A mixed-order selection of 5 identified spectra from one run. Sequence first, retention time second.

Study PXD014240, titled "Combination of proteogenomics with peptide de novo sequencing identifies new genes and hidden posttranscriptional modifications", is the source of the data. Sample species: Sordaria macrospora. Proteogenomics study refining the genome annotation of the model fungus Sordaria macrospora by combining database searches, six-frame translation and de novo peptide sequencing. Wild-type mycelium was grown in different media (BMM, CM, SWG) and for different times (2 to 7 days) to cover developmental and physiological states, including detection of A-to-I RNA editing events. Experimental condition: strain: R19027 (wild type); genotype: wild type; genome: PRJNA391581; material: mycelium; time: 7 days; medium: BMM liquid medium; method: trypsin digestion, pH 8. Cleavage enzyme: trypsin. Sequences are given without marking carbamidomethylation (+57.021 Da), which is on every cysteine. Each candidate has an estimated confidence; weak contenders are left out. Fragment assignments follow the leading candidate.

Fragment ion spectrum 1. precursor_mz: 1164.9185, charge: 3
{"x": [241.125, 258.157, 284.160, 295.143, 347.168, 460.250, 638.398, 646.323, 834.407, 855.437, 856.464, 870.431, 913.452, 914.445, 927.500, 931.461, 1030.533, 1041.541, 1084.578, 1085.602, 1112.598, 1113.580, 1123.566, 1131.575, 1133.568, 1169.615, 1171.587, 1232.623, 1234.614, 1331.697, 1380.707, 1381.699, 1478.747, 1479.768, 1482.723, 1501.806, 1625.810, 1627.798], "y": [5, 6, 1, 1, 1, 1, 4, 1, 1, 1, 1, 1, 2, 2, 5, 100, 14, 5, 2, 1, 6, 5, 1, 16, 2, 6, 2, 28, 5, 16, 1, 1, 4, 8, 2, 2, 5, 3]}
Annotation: 258.157: b2+, 295.143: int FF, 347.168: y3+, 460.250: y4+, 638.398: b6+, 646.323: y5+, 834.407: y7+, 856.464: b8+, 870.431: b18++, 913.452: y8-H2O+, 914.445: y8-NH3+, 927.500: b9+, 931.461: y8+, 1030.533: y9+, 1041.541: b10+, 1112.598: b11+, 1113.580: y10-H2O+, 1131.575: y10+, 1169.615: b12+, 1232.623: y11+, 1331.697: y12+, 1380.707: b14+, 1381.699: b14+ isotope, 1478.747: y13+, 1625.810: y14+
Likeliest peptide: TRPGLLSMANAGPNTNGSQFFVTTVPTSWLDGR [secure]
Recorded at 88.7 min

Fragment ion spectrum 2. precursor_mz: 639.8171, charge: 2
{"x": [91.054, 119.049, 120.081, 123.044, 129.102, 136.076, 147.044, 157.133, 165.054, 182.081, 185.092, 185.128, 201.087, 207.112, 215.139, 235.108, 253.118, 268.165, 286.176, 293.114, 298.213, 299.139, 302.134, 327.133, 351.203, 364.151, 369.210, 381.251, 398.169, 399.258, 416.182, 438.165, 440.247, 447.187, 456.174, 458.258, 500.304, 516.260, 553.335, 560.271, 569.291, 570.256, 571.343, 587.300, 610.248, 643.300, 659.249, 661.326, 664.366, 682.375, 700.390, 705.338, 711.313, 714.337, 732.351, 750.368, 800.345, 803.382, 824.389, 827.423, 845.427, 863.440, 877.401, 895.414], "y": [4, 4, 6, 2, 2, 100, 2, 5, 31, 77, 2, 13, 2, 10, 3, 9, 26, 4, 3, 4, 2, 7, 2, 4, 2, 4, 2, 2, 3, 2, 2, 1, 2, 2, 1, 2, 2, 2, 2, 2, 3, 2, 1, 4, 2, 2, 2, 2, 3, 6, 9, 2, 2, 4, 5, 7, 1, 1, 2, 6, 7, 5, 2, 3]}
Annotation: 136.076: imm(Y), 157.133: a2+, 182.081: y1+, 185.128: b2+, 201.087: int AE, 215.139: int LT, 235.108: y2-H2O+, 253.118: y2+, 268.165: int ALT-H2O, 286.176: int ALT, 293.114: int EY, 298.213: b3+, 299.139: int YY-CO, 302.134: int TAE, 327.133: int YY, 364.151: int AEY, 381.251: b4-H2O+, 398.169: y3-H2O+, 399.258: b4+, 416.182: y3+, 438.165: int EYY-H2O, 456.174: int EYY, 500.304: b5+, 553.335: b6-H2O+, 571.343: b6+, 682.375: b7-H2O+, 700.390: b7+, 845.427: b8-H2O+, 863.440: b8+
Likeliest peptide: LALTTAEYYAY [secure]
Recorded at 70.3 min

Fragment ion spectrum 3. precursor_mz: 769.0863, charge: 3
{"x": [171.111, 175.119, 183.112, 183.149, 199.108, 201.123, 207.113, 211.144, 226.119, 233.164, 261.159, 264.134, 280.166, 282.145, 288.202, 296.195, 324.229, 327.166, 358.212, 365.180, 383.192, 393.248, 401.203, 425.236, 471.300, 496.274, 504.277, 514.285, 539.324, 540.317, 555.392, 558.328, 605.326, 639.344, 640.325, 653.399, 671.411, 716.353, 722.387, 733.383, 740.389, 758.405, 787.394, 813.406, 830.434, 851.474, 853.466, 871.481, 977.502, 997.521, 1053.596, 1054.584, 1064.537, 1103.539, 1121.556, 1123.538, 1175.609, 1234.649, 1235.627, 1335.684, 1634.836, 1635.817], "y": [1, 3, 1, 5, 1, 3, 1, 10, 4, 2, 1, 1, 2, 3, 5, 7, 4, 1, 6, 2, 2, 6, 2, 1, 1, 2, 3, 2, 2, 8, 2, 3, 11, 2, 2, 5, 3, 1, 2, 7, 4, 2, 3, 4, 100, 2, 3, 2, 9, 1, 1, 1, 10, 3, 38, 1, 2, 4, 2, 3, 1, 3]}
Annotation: 171.111: int IG, 175.119: y1+, 183.112: b2-H2O+, 183.149: int LP-CO, 199.108: int PT, 201.123: b2+, 211.144: int LP, 226.119: int PQ, 233.164: int LF-CO, 261.159: int LF, 288.202: y2+, 296.195: b3-H2O+, 324.229: int LPL, 327.166: int PQT, 358.212: int PLF, 393.248: b4-H2O+, 401.203: int PTTT, 504.277: y4+, 514.285: int PTTTI, 605.326: y5+, 653.399: b6-H2O+, 671.411: b6+, 716.353: y6-NH3+, 733.383: y6+, 813.406: y7-NH3+, 830.434: y7+, 977.502: y8+, 1053.596: b10-H2O+, 1064.537: y9+, 1103.539: y10-H2O+, 1121.556: y10+, 1234.649: y11+, 1335.684: y12+, 1634.836: y15+
Likeliest peptide: LSLPLFPTTTIGSFPQTSEIR [probable]
Recorded at 97.8 min

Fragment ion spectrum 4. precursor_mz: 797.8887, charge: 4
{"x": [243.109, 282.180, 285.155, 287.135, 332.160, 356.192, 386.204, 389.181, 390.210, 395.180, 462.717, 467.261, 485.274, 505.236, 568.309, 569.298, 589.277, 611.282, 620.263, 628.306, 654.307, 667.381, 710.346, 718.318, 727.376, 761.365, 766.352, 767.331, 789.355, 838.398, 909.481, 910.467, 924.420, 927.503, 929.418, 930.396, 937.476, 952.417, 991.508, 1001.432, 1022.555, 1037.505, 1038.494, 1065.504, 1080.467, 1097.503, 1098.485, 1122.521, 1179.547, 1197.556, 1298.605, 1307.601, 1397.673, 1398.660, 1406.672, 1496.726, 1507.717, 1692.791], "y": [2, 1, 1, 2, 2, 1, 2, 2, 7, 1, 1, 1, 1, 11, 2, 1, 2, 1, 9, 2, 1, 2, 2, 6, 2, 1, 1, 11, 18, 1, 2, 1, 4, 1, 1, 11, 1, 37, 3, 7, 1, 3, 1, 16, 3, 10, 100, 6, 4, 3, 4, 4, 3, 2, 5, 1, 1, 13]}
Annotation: 243.109: int GGQ, 285.155: int GQV, 287.135: int TNA, 332.160: int PAY, 356.192: int LGGQ, 386.204: int GQVT, 390.210: y3+, 395.180: b7++, 505.236: y4+, 589.277: b5+, 620.263: y5+, 654.307: b12++, 718.318: b6+, 761.365: a7+, 767.331: y6+, 789.355: b7+, 838.398: b16-NH3++, 924.420: a8+, 930.396: y7+, 952.417: b8+, 1001.432: y8+, 1037.505: b20-NH3++, 1065.504: b9+, 1080.467: y9-H2O+, 1098.485: y9+, 1122.521: b10+, 1179.547: b11+, 1197.556: y10+, 1298.605: y11+, 1307.601: b12+, 1397.673: y12+, 1406.672: b13+, 1496.726: y13+, 1507.717: b14+, 1692.791: b16+
Likeliest peptide: MRETAEAYLGGQVTNAVVTVPAYFN[Deamidated]DSQR [secure]
Recorded at 75.3 min

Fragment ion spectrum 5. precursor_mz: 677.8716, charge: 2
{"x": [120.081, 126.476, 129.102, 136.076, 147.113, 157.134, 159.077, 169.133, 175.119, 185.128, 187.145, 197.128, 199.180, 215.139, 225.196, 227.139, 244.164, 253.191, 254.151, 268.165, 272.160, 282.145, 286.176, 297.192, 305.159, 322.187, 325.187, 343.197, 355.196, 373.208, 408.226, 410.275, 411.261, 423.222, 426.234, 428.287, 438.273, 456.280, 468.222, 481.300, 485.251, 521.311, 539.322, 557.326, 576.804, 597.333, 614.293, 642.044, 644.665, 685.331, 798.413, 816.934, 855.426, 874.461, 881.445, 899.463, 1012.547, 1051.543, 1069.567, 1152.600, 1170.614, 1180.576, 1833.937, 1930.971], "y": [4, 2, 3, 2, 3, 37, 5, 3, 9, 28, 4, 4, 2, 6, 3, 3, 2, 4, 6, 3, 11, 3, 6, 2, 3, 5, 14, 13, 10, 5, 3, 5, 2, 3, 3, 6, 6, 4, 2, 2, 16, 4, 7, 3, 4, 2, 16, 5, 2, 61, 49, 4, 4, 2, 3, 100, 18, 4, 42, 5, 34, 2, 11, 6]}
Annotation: 120.081: imm(F), 136.076: imm(Y), 157.134: a2+, 159.077: int TG, 175.119: y1+, 185.128: b2+, 187.145: int LT-CO, 197.128: int LT-H2O, 215.139: int LT, 254.151: int LTG-H2O, 268.165: b3-H2O+, 272.160: int LTG, 286.176: b3+, 305.159: y2-NH3+, 322.187: y2+, 325.187: b4-H2O+, 343.197: b4+, 373.208: int TGLT, 428.287: a5+, 438.273: b5-H2O+, 456.280: b5+, 468.222: y3-NH3+, 485.251: y3+, 539.322: b6-H2O+, 557.326: b6+, 576.804: y10-H2O++, 614.293: y4+, 685.331: y5+, 798.413: y6+, 881.445: y7-H2O+, 899.463: y7+, 1012.547: y8+, 1069.567: y9+, 1152.600: y10-H2O+, 1170.614: y10+
Likeliest peptide: ALTGLTIAEYFR [secure]
Recorded at 76.6 min